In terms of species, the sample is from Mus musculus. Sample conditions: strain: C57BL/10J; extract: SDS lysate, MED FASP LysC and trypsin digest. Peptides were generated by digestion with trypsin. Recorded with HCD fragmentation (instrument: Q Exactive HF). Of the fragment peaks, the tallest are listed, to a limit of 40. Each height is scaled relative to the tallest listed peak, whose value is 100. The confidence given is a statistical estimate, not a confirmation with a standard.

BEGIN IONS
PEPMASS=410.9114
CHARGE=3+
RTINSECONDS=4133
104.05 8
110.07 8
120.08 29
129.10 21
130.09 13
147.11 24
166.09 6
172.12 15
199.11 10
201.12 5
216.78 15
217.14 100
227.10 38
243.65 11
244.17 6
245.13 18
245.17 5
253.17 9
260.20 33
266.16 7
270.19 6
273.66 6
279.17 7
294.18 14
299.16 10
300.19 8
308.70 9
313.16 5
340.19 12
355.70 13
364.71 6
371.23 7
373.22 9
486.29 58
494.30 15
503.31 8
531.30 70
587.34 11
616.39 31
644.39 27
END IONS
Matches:
* LRFNITPEIK, probability 0.99
Elemental formula: C57H95N15O15 | Theoretical neutral mass: 1229.7132 Da | Matched intensity: 61% | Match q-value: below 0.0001 | Protein: Carnitine O-acetyltransferase (Crat, P47934) | Organism: Mus musculus | Order not shown by the fragments: L1-R2, F3-N4, P7-E8
What each peak is:
immonium F 120.08
y1-18 129.10
y1-17 130.09
y1 147.11
int TP 199.11
int PE 227.10
y4^2 243.65
b2-17 253.17
y2 260.20
b2 270.19
int PEI 340.19
b6-17^2 364.71
y3-18 371.23
b6^2 373.22
y4 486.29
a4 503.31
b4 531.30
y5 587.34
a5 616.39
b5 644.39